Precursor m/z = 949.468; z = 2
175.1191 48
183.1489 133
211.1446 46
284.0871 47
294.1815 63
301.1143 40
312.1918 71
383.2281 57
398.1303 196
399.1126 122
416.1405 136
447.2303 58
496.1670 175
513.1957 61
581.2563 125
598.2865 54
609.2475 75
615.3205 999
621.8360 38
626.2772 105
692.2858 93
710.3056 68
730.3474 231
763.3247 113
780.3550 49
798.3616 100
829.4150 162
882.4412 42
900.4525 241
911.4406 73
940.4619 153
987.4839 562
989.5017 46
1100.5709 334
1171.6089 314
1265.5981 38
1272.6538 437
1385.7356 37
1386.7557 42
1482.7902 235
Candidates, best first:
#1 QGDDPITALSAVDPAGSAGR (very high)
Modified residues: none | Chemical formula: C78H128N24O31 | Share of listed intensity explained: 92% | Backbone bonds with an ion: 13 of 19 | Observed mass: 1896.921 Da | Residues whose order the peaks leave open: Q1-D3, P14-A15, G16-G19
Peak labels:
- y1+, 175.1191
- y5+, 447.2303
- y7+, 615.3205
- y8+, 730.3474
- y9+, 829.4150
- y10+, 900.4525
- y11+, 987.4839
- y12+, 1100.5709
- y13+, 1171.6089
- y14+, 1272.6538
- y15+, 1385.7356
- y16+, 1482.7902
- b3+, 301.1143
- b4+, 416.1405
- b5+, 513.1957
- b6+, 626.2772
- b8+, 798.3616
- b9+, 911.4406
- y10-H2O+, 882.4412
- b3-NH3+, 284.0871
- b4-H2O+, 398.1303
- b4-NH3+, 399.1126
- b5-NH3+, 496.1670
- b6-NH3+, 609.2475
- b7-NH3+, 710.3056
- b8-H2O+, 780.3550
- b13-H2O+, 1265.5981
- a6+, 598.2865
- precursor-H2O++, 940.4619
- int(PI-CO), 183.1489
- int(PI), 211.1446
- int(PIT-H2O), 294.1815
- int(PIT), 312.1918
- int(PITA), 383.2281

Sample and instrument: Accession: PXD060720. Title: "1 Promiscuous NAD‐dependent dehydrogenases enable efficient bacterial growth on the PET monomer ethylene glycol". The origin of the sample is Paracoccus denitrificans SD1. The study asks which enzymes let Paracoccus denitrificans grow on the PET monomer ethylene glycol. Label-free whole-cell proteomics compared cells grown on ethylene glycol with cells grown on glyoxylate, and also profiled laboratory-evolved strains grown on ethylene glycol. Recorded for this sample: material: cells. Digest: trypsin. Fragment spectra were generated by HCD and measured on Orbitrap Exploris 480.